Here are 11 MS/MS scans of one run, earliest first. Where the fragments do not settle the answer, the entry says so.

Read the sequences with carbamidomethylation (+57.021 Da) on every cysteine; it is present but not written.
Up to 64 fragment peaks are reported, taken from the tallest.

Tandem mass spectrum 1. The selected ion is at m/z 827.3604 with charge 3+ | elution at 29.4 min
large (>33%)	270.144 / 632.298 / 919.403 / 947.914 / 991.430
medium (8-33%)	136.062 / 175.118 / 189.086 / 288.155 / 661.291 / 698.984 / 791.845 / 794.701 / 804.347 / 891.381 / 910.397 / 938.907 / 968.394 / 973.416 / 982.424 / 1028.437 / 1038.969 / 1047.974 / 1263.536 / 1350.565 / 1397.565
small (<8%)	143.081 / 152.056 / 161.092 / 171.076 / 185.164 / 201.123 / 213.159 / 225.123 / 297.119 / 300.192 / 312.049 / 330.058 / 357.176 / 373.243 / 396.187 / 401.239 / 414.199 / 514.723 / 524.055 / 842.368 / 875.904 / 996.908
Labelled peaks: 175.118 is y1, 632.298 is y6, 804.347 is y8, 891.381 is y9, 1028.437 is y10, 514.723 is y10++, 968.394 is y19++, 996.908 is y20++, 189.086 is b2, 288.155 is b3, 401.239 is b4, 973.416 is b20++, 1397.565 is y14-H3PO4, 791.845 is y16-H3PO4++, 842.368 is y17-H3PO4++, 919.403 is y19-H3PO4++, 947.914 is y20-H3PO4++, 991.430 is y21-H3PO4++, 1047.974 is y22-H3PO4++, 171.076 is b2-H2O, 270.144 is b3-H2O, 875.904 is b19-H3PO4++, 161.092 is a2, 373.243 is a4, 794.701 is precursor-H3PO4+++, 185.164 is internal VI-CO, 201.123 is internal TV, 213.159 is internal VI, 300.192 is internal VIS
Ranking:
1. STVISGPGTGKGS[Phospho]QDHSGDPTSGDR (confidence 0.98)
Elemental formula: C95H155N32O44P; Monoisotopic mass: 2479.0613 Da; Intensity explained: 79%; Backbone bonds with an ion: 11 of 24; From protein: Hematopoietic SH2 domain-containing protein (HSH2D, Q96JZ2); Residues the ladder does not order: S1-T2, P7-D15, G18-D19, T21-D24

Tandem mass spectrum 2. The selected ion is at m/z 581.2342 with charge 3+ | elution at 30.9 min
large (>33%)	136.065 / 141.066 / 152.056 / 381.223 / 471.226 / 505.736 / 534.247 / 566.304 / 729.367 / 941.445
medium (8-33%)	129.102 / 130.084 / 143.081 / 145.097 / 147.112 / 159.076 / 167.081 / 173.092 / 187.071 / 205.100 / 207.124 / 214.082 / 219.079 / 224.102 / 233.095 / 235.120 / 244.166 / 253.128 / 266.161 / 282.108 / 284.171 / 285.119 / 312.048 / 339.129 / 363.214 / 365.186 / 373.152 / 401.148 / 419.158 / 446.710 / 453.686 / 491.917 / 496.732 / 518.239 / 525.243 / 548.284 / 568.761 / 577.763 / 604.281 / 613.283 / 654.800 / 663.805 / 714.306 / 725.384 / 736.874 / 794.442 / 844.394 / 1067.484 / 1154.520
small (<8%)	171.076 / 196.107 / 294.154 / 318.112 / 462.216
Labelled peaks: 147.112 is y1, 284.171 is y2, 381.223 is y3, 566.304 is y5, 729.367 is y6, 365.186 is y6++, 844.394 is y7, 941.445 is y8, 471.226 is y8++, 187.071 is b2, 318.112 is b3, 419.158 is b4, 129.102 is y1-H2O, 130.084 is y1-NH3, 266.161 is y2-H2O, 363.214 is y3-H2O, 505.736 is y9-H3PO4++, 1067.484 is y10-H3PO4, 534.247 is y10-H3PO4++, 1154.520 is y11-H3PO4, 577.763 is y11-H3PO4++, 613.283 is y12-H3PO4++, 663.805 is y13-H3PO4++, 401.148 is b4-H2O, 159.076 is a2, 145.097 is internal TA-CO, 173.092 is internal TA, 205.100 is internal MT-CO, 207.124 is internal PH-CO, 233.095 is internal MT, 235.120 is internal PH
Ranking:
1. ADMTASGS[Phospho]PDYGQPHK (confidence 0.99)
Elemental formula: C69H105N20O29PS; Monoisotopic mass: 1740.6815 Da; Intensity explained: 61%; Backbone bonds with an ion: 10 of 15; From protein: Friend leukemia integration 1 transcription factor (FLI1, Q01543); Residues the ladder does not order: A1-D2, A5-S8, G12-Q13

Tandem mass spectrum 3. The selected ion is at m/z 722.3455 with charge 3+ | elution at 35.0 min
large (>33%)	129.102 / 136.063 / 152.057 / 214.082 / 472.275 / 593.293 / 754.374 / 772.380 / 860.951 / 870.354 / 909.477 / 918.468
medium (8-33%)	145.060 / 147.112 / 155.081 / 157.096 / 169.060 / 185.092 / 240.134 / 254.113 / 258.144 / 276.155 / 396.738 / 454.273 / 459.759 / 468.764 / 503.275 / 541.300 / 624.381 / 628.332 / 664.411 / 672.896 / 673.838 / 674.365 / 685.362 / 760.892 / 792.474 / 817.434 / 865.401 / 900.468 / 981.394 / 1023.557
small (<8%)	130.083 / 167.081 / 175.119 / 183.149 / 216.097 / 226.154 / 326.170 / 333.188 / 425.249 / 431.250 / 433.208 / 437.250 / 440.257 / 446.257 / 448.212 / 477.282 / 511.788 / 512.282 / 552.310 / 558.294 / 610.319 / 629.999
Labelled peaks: 147.112 is y1, 276.155 is y2, 472.275 is y4, 870.354 is y8, 145.060 is b2, 685.362 is b7, 1023.557 is b10, 512.282 is b10++, 129.102 is y1-H2O, 258.144 is y2-H2O, 541.300 is y5-H3PO4, 628.332 is y6-H3PO4, 772.380 is y8-H3PO4, 981.394 is y9-NH3, 214.082 is b3-H2O, 503.275 is b10-H2O++, 326.170 is internal PVE, 454.273 is internal PSIR, 664.411 is internal PSIRPI
Ranking:
1. GSSPSIRPIQGSQGSSS[Phospho]PVEK (confidence 0.90)
2. GSSPSIRPIQGSQGSS[Phospho]SPVEK (confidence 0.05)
The fragments leave the site open.
Elemental formula: C86H146N27O36P; Monoisotopic mass: 2164.0161 Da; Intensity explained: 36%; Backbone bonds with an ion: 7 of 20; From protein: Ubiquitin carboxyl-terminal hydrolase BAP1 (BAP1, Q92560); Residues the ladder does not order: G1-S2, S3-R7, P8-Q10, G11-Q13, G14-S17, P18-V19

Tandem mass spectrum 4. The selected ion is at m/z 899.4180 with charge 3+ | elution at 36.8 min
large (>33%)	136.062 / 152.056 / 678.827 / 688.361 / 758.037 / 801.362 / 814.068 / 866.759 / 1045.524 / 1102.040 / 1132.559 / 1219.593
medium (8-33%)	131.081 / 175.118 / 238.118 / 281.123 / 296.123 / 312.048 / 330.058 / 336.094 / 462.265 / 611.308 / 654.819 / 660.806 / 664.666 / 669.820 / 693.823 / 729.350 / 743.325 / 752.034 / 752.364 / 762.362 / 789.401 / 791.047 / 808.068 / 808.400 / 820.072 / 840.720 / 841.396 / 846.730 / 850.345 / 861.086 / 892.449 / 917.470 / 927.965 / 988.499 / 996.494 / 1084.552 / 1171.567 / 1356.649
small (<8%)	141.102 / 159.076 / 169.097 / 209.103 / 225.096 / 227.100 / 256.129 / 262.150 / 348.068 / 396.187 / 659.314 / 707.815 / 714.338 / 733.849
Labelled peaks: 175.118 is y1, 262.150 is y2, 462.265 is y4, 688.361 is y6, 789.401 is y7, 917.470 is y8, 988.499 is y9, 1045.524 is y10, 1132.559 is y11, 1219.593 is y12, 1356.649 is y13, 678.827 is y13++, 714.338 is y14++, 892.449 is y18++, 927.965 is y19++, 996.494 is y20++, 1102.040 is y22++, 846.730 is y25+++, 159.076 is b2, 256.129 is b3, 669.820 is y13-H2O++, 238.118 is b3-H2O, 396.187 is b5-H3PO4, 1084.552 is b12-H3PO4, 733.849 is b16-H3PO4++, 841.396 is b19-H3PO4++, 131.081 is a2, 866.759 is precursor-H3PO4+++, 141.102 is internal AP-CO, 169.097 is internal AP, 209.103 is internal HA, 225.096 is internal HS, 227.100 is internal PE, 336.094 is internal PAS[Phospho]
Ranking:
1. SAPAS[Phospho]PNHAGVLSAHSSGAQTPESLSR (confidence 0.90)
2. S[Phospho]APASPNHAGVLSAHSSGAQTPESLSR (confidence 0.10)
The fragments leave the site open.
Elemental formula: C108H175N36O43P; Monoisotopic mass: 2695.2351 Da; Intensity explained: 57%; Backbone bonds with an ion: 18 of 26; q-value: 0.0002; From protein: Forkhead box protein K2 (FOXK2, Q01167); Residues the ladder does not order: S1-A2, A4-S5, P6-N7, G10-S13, P22-E23, S24-L25

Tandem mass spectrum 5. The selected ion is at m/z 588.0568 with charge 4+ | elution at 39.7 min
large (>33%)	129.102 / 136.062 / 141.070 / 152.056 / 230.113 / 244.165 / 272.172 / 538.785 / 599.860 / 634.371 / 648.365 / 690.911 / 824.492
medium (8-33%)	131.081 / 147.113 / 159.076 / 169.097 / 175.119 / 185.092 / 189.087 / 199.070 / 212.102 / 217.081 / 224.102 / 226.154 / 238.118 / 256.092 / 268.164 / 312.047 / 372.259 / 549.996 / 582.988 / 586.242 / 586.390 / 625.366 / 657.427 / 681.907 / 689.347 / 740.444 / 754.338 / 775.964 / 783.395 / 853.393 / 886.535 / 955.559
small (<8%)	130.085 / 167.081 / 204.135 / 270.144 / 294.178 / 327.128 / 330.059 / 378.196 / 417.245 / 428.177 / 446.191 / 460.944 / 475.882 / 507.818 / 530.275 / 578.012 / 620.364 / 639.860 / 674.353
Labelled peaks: 147.113 is y1, 244.165 is y2, 372.259 is y3, 586.390 is y5, 657.427 is y6, 886.535 is y8, 507.818 is y9++, 599.860 is y11++, 159.076 is b2, 129.102 is y1-H2O, 130.085 is y1-NH3, 226.154 is y2-H2O, 634.371 is y12-H3PO4++, 674.353 is y12-H2O++, 690.911 is y13-H3PO4++, 740.444 is y14-H3PO4++, 775.964 is y15-H3PO4++, 824.492 is y16-H3PO4++, 256.092 is b3-H2O, 586.242 is b6-H2O, 754.338 is b8-H2O, 131.081 is a2, 167.081 is internal PS-H2O, 169.097 is internal PA, 185.092 is internal PS, 189.087 is internal TD-CO, 199.070 is internal TD-H2O, 212.102 is internal TQ-H2O, 217.081 is internal TD, 230.113 is internal TQ, 268.164 is internal PAV, 270.144 is internal TPA, 446.191 is internal TDTQ
Ranking:
1. GTDTQTPAVLS[Phospho]PSKTQATLKPK (confidence 0.99)
Elemental formula: C98H170N27O37P; Monoisotopic mass: 2348.1989 Da; Intensity explained: 62%; Backbone bonds with an ion: 9 of 21; From protein: 28S rRNA (cytosine(4447)-C(5))-methyltransferase (NOP2, P46087); Residues the ladder does not order: G1-T2, D3-S11, P12-S13, T15-Q16, T18-L19

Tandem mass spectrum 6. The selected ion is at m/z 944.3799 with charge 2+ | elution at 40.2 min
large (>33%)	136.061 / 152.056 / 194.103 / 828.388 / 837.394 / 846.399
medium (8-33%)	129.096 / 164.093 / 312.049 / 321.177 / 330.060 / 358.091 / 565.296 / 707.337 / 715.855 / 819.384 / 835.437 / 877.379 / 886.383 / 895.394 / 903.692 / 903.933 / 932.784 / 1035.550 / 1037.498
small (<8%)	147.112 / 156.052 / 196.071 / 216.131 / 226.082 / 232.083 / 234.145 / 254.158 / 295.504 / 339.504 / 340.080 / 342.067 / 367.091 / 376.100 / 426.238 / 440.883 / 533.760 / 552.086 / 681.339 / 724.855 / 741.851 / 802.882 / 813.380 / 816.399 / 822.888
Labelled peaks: 147.112 is y1, 234.145 is y2, 321.177 is y3, 565.296 is y5, 835.437 is y7, 1035.550 is y9, 342.067 is b3, 216.131 is y2-H2O, 681.339 is y12-H3PO4++, 724.855 is y13-H3PO4++, 895.394 is precursor-H3PO4++
Ranking:
1. S[Phospho]SSSS[Phospho]QESLNRPFSSK (confidence 0.60)
2. SS[Phospho]SSS[Phospho]QESLNRPFSSK (confidence 0.15)
3. SSS[Phospho]SS[Phospho]QESLNRPFSSK (confidence 0.10)
4. S[Phospho]SSS[Phospho]SQESLNRPFSSK (confidence 0.05)
The fragments leave the site open.
From protein: CLIP-associating protein 2 (CLASP2, O75122)

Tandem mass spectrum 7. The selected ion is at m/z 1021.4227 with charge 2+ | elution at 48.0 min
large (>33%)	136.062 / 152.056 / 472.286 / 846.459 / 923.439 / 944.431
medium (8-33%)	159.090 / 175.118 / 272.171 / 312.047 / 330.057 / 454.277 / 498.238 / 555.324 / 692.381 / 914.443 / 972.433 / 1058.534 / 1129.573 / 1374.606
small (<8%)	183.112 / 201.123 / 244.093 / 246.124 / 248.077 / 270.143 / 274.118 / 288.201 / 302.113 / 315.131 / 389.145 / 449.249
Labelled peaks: 175.118 is y1, 288.201 is y2, 472.286 is y4, 944.431 is y8, 201.123 is b2, 454.277 is y4-H2O, 555.324 is y5-H3PO4, 692.381 is y6-H3PO4, 846.459 is y8-H3PO4, 183.112 is b2-H2O, 270.143 is b3-H2O, 972.433 is precursor-H3PO4++, 244.093 is internal DQ, 246.124 is internal SW-CO, 274.118 is internal SW, 302.113 is internal WD, 315.131 is internal DQA, 389.145 is internal SWD, 159.090 is immonium W
Ranking:
1. LSSWDQAET[Phospho]PGHT[Phospho]PSLR (confidence 0.65)
2. LSS[Phospho]WDQAETPGHT[Phospho]PSLR (confidence 0.15)
The fragments leave the site open.
From protein: Splicing factor 3B subunit 1 (SF3B1, O75533)

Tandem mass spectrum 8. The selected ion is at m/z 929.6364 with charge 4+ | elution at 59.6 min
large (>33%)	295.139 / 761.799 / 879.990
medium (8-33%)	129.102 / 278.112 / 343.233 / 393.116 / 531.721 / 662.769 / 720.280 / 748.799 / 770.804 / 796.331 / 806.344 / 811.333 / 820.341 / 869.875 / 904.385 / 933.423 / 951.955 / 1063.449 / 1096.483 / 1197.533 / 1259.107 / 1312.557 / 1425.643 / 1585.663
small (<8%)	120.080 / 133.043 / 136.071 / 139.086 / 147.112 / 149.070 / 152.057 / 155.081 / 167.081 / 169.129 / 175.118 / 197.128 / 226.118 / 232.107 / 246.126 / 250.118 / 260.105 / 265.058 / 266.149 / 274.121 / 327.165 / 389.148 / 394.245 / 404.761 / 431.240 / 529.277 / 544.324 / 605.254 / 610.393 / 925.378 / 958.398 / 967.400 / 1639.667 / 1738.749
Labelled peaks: 147.112 is y1, 431.240 is y3, 544.324 is y4, 933.423 is y7, 1096.483 is y8, 1197.533 is y9, 1312.557 is y10, 1425.643 is y11, 1585.663 is y12, 265.058 is b2, 393.116 is b3, 129.102 is y1-H2O, 167.081 is b2-H3PO4, 295.139 is b3-H3PO4, 967.400 is b17-H3PO4++, 925.378 is precursor-NH3++++, 389.148 is internal CLD, 120.080 is immonium F, 133.043 is immonium C(cam)
Ranking:
1. S[Phospho]PQPPVEEEDEHFDDTVVCLDTYNCDLHFK (confidence 0.90)
Elemental formula: C157H228N39O60PS2; Monoisotopic mass: 3714.5168 Da; Intensity explained: 33%; Backbone bonds with an ion: 11 of 29; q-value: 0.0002; From protein: Heterogeneous nuclear ribonucleoprotein U (HNRNPU, Q00839); Residues the ladder does not order: S1-P2, P4-V18, N24-D26, H28-F29

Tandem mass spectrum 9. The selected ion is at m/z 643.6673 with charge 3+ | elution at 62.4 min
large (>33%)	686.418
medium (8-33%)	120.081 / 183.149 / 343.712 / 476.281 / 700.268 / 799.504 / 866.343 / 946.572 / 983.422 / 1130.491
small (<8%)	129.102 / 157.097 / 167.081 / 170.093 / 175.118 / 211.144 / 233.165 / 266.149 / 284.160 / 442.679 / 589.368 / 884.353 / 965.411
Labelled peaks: 175.118 is y1, 476.281 is y4, 589.368 is y5, 686.418 is y6, 343.712 is y6++, 799.504 is y7, 946.572 is y8, 700.268 is b6, 884.353 is b8, 442.679 is b8++, 983.422 is b9, 1130.491 is b10, 866.343 is b8-H2O, 965.411 is b9-H2O, 183.149 is internal IP-CO, 211.144 is internal IP, 266.149 is internal VPS-H2O, 284.160 is internal VPS, 120.081 is immonium F
Ranking:
1. GDKGY[Phospho]VPSVFIPISTIR (confidence 0.99)
Elemental formula: C86H138N21O27P; Monoisotopic mass: 1927.9809 Da; Intensity explained: 97%; Backbone bonds with an ion: 8 of 16; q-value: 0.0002; From protein: Signal transducer and activator of transcription 4 (STAT4, Q14765); Residues the ladder does not order: G1-V6, P7-S8, S14-I16

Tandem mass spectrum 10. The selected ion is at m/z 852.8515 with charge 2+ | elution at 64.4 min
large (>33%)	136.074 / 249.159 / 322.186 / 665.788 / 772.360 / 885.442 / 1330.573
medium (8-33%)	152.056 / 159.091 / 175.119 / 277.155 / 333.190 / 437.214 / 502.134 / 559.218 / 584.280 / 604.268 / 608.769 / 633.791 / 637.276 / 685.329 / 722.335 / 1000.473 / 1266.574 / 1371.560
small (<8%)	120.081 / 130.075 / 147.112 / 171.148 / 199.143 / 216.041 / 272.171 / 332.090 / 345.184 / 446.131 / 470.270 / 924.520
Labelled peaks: 175.119 is y1, 322.186 is y2, 437.214 is y3, 584.280 is y4, 685.329 is y5, 772.360 is y6, 885.442 is y7, 1000.473 is y8, 277.155 is b2, 608.769 is y10-H3PO4++, 637.276 is y11-H3PO4++, 1330.573 is y12-H3PO4, 665.788 is y12-H3PO4++, 722.335 is y13-H3PO4++, 249.159 is a2, 120.081 is immonium F, 136.074 is immonium Y
Ranking:
1. YLGGS[Phospho]M[Oxidation]DLSTFDFR (confidence 0.99)
Elemental formula: C72H106N17O27PS; Monoisotopic mass: 1703.6902 Da; Intensity explained: 75%; Backbone bonds with an ion: 9 of 13; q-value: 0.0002; From protein: Methyl-CpG-binding domain protein 3 (MBD3, O95983); Residues the ladder does not order: Y1-L2, G3-M6

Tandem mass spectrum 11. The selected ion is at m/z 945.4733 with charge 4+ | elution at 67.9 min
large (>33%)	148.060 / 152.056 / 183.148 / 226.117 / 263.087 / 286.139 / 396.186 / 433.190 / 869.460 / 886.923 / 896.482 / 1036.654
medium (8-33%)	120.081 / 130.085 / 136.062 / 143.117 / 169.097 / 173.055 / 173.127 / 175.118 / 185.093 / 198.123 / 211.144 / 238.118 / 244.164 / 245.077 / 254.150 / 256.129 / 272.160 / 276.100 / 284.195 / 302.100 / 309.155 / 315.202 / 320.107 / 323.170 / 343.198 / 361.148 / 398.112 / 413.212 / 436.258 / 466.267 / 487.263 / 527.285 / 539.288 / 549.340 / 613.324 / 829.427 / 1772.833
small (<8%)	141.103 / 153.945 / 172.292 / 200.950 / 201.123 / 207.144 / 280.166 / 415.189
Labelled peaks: 148.060 is y1, 263.087 is y2, 320.107 is y3, 433.190 is y4, 201.123 is b2, 272.160 is b3, 343.198 is b4, 869.460 is b8, 1772.833 is b17, 886.923 is b17++, 245.077 is y2-H2O, 302.100 is y3-H2O, 254.150 is b3-H2O, 173.127 is a2, 244.164 is a3, 315.202 is a4, 238.118 is internal PAS-H2O, 256.129 is internal PAS, 284.195 is internal GIL, 286.139 is internal LGD, 323.170 is internal PQP, 413.212 is internal NQGI, 436.258 is internal LPQP, 466.267 is internal PPTVA, 527.285 is internal PASASL, 549.340 is internal PQPIL
Ranking:
1. LSAAPCIRPSSS[Phospho]PPTVAPASASLPQPILSNQGILGDE (confidence 0.60)
2. LSAAPCIRPSS[Phospho]SPPTVAPASASLPQPILSNQGILGDE (confidence 0.10)
3. LSAAPCIRPS[Phospho]SSPPTVAPASASLPQPILSNQGILGDE (confidence 0.05)
4. LSAAPCIRPSSSPPT[Phospho]VAPASASLPQPILSNQGILGDE (confidence 0.05)
The fragments leave the site open.
From protein: Isoform 4 of Nischarin (NISCH, Q9Y2I1-4)

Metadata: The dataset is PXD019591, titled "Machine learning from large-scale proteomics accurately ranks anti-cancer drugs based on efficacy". Sample from Homo sapiens. Sample details: material: cancer cell line. The digest was prepared with trypsin. Tandem mass spectra were obtained on Q Exactive Plus.